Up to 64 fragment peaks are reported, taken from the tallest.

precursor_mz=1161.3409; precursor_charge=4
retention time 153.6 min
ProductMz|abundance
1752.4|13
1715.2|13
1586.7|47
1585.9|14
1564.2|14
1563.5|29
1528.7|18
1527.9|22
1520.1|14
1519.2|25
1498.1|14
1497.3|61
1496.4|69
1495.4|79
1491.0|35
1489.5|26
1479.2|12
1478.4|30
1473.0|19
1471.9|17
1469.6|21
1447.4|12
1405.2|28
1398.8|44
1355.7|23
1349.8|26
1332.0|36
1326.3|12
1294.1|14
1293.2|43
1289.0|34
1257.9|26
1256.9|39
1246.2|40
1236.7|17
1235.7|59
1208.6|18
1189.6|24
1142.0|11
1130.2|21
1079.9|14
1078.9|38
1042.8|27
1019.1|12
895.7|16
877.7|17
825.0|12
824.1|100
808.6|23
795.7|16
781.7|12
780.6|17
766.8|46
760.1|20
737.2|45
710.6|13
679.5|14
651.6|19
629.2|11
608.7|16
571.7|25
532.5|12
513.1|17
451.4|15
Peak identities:
ion	m/z
y1	451.4
y3	651.6
y4	780.6
y7	1078.9
y8++	608.7
y11	1473.0
y11++	737.2
y17+++	824.1
b2	532.5
b3	679.5
b4	808.6
b5	895.7
b6	1042.8
b7	1142.0
b7++	571.7
b8	1256.9
b22++	1585.9
b5-H2O	877.7
y7 13C	1079.9
b8 13C	1257.9
Sequences that fit: {"[TMTpro]-NIFESFVDYVAVEQLDGDNK[TMTpro]YDAGEHGLQEAEK[TMTpro]": "99%"}
PTMs: a TMTpro tag on the N-terminus, a TMTpro tag on K20 and a TMTpro tag on K33; Elemental formula: C188[13C]21H316N44[15N]6O68; Mass error: +0.3 ppm; Explained intensity: 30%; Backbone bonds with an ion: 14 of 32; From protein: Ubiquitin carboxyl-terminal hydrolase 7 (USP7, Q93009); Taxon: Homo sapiens; Precursor neutral mass: 4641.334 Da

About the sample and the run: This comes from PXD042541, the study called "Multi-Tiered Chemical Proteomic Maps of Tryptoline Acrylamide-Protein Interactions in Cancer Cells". The sample was sourced from Homo sapiens. Conditions of this sample: strain: Ramos; material: cells. Protein digestion was performed with trypsin. Fragmentation used: CID. Fragment masses are of low resolution, good to about 0.5 m/z.